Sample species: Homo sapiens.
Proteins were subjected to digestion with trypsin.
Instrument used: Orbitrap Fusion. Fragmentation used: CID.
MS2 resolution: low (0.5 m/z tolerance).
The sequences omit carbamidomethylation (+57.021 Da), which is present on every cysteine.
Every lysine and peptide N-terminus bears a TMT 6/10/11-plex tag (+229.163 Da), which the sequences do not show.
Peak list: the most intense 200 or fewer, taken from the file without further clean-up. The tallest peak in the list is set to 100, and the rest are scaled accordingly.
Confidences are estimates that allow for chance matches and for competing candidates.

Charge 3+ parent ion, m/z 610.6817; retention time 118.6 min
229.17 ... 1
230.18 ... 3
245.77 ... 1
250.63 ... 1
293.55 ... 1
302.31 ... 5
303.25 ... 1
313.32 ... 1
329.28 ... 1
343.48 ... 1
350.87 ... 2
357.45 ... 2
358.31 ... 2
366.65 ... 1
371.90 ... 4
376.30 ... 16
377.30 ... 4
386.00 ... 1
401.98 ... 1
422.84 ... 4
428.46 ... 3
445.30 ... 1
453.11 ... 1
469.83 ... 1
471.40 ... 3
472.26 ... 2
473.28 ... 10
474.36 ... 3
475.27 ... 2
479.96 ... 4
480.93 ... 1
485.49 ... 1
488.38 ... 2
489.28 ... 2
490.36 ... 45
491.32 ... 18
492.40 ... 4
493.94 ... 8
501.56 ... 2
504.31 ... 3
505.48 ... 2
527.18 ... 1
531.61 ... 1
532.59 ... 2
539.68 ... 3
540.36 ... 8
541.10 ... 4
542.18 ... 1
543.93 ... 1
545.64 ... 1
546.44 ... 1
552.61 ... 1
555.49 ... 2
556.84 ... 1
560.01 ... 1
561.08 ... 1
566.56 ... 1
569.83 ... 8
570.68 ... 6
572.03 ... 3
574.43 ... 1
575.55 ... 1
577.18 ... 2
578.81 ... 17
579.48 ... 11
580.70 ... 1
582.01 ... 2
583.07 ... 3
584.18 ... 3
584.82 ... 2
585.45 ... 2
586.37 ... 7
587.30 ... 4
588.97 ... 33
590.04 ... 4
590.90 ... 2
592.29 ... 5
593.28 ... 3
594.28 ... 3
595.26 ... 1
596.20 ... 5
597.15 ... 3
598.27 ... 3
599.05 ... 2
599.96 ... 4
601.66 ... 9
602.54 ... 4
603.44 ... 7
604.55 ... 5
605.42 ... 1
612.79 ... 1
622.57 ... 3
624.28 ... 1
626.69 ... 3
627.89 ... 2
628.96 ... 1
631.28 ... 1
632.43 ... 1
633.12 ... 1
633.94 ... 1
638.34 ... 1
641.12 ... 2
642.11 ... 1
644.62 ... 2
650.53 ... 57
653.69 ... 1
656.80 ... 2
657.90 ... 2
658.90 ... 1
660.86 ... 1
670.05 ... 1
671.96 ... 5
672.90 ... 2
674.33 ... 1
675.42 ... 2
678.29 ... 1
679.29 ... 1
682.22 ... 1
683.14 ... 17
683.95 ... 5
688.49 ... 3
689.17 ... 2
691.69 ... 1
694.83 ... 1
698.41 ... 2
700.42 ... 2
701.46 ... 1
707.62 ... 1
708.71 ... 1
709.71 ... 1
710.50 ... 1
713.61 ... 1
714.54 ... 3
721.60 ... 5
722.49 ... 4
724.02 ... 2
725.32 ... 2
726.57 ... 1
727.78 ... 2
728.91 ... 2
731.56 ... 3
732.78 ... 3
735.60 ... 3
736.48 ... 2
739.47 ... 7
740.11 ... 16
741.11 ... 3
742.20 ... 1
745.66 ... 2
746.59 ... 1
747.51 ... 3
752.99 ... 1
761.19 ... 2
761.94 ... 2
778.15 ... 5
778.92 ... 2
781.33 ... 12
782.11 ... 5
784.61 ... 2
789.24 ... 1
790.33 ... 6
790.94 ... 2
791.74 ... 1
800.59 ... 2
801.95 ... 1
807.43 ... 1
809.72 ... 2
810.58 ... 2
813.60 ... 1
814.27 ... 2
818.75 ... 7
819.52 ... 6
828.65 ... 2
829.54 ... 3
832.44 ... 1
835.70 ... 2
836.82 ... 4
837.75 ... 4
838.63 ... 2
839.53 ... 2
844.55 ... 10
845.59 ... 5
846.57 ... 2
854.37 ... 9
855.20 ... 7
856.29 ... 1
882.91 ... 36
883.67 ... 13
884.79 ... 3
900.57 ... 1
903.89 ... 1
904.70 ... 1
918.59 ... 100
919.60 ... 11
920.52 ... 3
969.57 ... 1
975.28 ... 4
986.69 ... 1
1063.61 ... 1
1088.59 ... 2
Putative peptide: NRLELMPCVVLTR [90%]
PTMs: only the fixed ones | Molecular formula: C76[13C]4H141N22[15N]O21S2 | Theoretical neutral mass: 1829.0218 Da | Error: +0.8 ppm | Share of listed intensity explained: 3% | Backbone bonds with an ion: 2 of 12 | Organism: Homo sapiens | Precursor neutral mass: 1829.023 Da | Residues the ladder does not order: N1-M6, C8-R13
Fragment matches: 493.94 (b_6++), 585.45 (a_3), 747.51 (y_6), 844.55 (y_7), 845.59 (y_7 iso1)